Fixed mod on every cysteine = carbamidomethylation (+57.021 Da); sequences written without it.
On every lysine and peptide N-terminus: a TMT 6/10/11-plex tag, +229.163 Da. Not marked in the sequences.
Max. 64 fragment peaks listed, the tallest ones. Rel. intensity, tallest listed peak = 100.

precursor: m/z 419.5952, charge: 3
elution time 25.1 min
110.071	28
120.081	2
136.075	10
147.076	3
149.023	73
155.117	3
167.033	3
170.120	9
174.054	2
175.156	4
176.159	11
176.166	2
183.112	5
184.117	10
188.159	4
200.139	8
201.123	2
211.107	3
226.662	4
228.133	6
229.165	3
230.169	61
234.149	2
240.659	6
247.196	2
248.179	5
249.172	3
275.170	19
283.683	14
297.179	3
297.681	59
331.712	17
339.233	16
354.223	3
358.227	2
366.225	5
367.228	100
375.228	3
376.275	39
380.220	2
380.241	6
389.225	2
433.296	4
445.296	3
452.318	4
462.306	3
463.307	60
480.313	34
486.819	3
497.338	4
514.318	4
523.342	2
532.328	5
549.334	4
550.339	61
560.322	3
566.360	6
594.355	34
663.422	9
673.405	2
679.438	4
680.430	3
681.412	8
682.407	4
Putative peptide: HLNLSSK
Conf.: 99%
Not ruled out: -
Modifications: only the fixed ones
Chemical formula: C50[13C]8H99N13[15N]2O15
Theoretical neutral mass: 1255.7654 Da
Share of listed intensity explained: 68%
Protein match: Rho GTPase-activating protein 26 (ARHGAP26, Q9UNA1)
Location: 148-154
Stretches of unproven order: none
Annotation:
110.071	immonium H
183.112	int(LS-H2O)
184.117	b1²⁺
200.139	int(LN-CO)
201.123	int(LS)
228.133	int(LN)
230.169	tag ion
240.659	b2²⁺
297.681	b3²⁺
339.233	a1
354.223	b4²⁺
367.228	b1
376.275	y1
389.225	b5-NH3²⁺
445.296	y2-H2O
452.318	a2
462.306	b2-H2O
463.307	y2
480.313	b2
532.328	y3-H2O
550.339	y3
566.360	a3
594.355	b3
663.422	y4

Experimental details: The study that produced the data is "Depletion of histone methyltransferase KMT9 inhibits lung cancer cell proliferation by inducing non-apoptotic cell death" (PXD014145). Species of origin: Homo sapiens. Sample details: strain: A549; material: cells; time: 3 days after transfection; medium: DMEM with 10% fetal calf serum; mixed conditions: siControl and siKMT9alpha knock-down, 4 replicates each. The digest was prepared with trypsin. Note that the data were acquired on Q Exactive with HCD fragmentation.